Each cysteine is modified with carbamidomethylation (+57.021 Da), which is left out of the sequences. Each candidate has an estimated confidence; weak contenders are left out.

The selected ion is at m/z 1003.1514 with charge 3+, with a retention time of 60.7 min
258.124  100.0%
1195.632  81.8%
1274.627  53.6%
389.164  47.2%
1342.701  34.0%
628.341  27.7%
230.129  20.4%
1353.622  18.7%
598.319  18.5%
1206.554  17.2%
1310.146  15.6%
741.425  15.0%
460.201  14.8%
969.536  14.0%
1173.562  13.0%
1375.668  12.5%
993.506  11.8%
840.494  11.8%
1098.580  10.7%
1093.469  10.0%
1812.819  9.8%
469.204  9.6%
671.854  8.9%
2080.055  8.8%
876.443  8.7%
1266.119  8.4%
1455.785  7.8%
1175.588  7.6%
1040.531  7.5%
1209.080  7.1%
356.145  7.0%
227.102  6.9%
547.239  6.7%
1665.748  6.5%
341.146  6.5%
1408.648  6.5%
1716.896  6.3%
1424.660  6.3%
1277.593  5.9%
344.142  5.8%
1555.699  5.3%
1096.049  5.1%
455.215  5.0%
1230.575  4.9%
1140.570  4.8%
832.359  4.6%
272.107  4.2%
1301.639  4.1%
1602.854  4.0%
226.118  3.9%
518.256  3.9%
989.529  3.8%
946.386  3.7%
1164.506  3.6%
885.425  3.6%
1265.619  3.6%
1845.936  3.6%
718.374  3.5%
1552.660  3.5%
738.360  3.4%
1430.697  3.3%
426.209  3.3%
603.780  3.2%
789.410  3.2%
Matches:
* AWMAPQDQPHENFIFPEEVLPRGN[Deamidated]AL (confidence 0.90)
Modified residues: deamidation on N24; Molecular formula: C137H199N35O40S; Calculated monoisotopic mass: 3006.4334 Da; Mass error: -0.4 ppm; Matched intensity: 78%; Bond coverage: 15 of 25; Protein: Photosystem II D2 protein (psbD, P09192); Taxon: Synechocystis sp.; Observed mass: 3006.432 Da; Stretches of unproven order: A1-W2, P5-Q8, P9-H10, P21-L26
What each peak is:
258.124  100.0% (b2)
1195.632  81.8% (y11)
1274.627  53.6% (y22^2)
389.164  47.2% (b3)
1342.701  34.0% (y12)
628.341  27.7% (y6)
230.129  20.4% (a2)
1353.622  18.7% (?)
598.319  18.5% (y11^2)
1206.554  17.2% (?)
1310.146  15.6% (y23^2)
741.425  15.0% (y7)
460.201  14.8% (b4)
969.536  14.0% (y9)
1173.562  13.0% (?)
1375.668  12.5% (y24^2)
993.506  11.8% (?)
840.494  11.8% (y8)
1098.580  10.7% (y10)
1093.469  10.0% (?)
1812.819  9.8% (b15)
469.204  9.6% (internal PQDQ)
671.854  8.9% (y12^2)
2080.055  8.8% (y18)
876.443  8.7% (?)
1266.119  8.4% (y22-17^2)
1455.785  7.8% (y13)
1175.588  7.6% (?)
1040.531  7.5% (y18^2)
1209.080  7.1% (?)
356.145  7.0% (internal PEE)
227.102  6.9% (internal PE)
547.239  6.7% (?)
1665.748  6.5% (b14)
341.146  6.5% (internal PQD)
1408.648  6.5% (?)
1716.896  6.3% (y15)
1424.660  6.3% (?)
1277.593  5.9% (?)
344.142  5.8% (?)
1555.699  5.3% (?)
1096.049  5.1% (y19-17^2)
455.215  5.0% (internal PEEV)
1230.575  4.9% (b21-17^2)
1140.570  4.8% (?)
832.359  4.6% (?)
272.107  4.2% (?)
1301.639  4.1% (y23-17^2)
1602.854  4.0% (y14)
226.118  3.9% (internal PQ)
518.256  3.9% (?)
989.529  3.8% (?)
946.386  3.7% (?)
1164.506  3.6% (?)
885.425  3.6% (?)
1265.619  3.6% (y22-18^2)
1845.936  3.6% (y16)
718.374  3.5% (?)
1552.660  3.5% (b13)
738.360  3.4% (internal PHENFI)
1430.697  3.3% (?)
426.209  3.3% (internal PRGN[Deamidated])
603.780  3.2% (?)
789.410  3.2% (?)

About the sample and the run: Sampled organism(s): Synechocystis sp. PCC 6803 substr. GT-I. Experimental condition: strain: PCC 6803 substrain GT-I; material: cells; medium: BG-11; setting: turbidostat photobioreactor, artificial day-night light regime, 7% CO2. Protein digestion was performed with trypsin. The mass spectrometer used was Q Exactive HF, with HCD as the fragmentation method.